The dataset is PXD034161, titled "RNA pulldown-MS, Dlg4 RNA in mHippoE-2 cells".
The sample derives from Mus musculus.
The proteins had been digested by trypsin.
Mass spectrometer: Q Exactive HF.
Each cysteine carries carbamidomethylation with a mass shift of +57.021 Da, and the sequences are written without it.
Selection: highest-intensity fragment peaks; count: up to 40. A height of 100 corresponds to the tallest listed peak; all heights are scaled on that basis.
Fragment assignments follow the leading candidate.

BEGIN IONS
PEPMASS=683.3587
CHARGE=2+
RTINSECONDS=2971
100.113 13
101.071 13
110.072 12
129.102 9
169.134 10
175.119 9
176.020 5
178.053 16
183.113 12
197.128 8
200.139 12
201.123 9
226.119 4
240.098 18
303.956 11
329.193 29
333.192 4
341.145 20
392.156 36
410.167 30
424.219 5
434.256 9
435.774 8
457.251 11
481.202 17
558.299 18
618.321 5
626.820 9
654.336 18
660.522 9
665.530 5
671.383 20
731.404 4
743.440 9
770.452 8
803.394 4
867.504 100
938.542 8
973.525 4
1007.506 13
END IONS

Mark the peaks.
y1 +R = 175.119 | y3 +PG = 329.193 | y4 +Q = 457.251 | y5 +T = 558.299 | y6 +L = 671.383 | y7 +V = 770.452 | y8 +P = 867.504 | y8++ = 434.256 | y9 +A = 938.542 | b2 +[Gln->pyro-Glu]-QQ = 240.098 | b3 +T = 341.145 | b4-H2O = 410.167 | b5-H2O = 481.202 | PV-CO internal = 169.134 | PV internal = 197.128 | QP internal = 226.119 | imm Q = 101.071

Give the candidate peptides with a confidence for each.
[Gln->pyro-Glu]-QQTSAPVLTQPGR
Estimated confidence: 99%
Other candidates: none found

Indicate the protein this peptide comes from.
Rho GTPase-activating protein 21 (Arhgap21, Q6DFV3), residues 226 to 238.

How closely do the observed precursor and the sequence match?
Computed m/z 683.3597, giving -1.4 ppm error.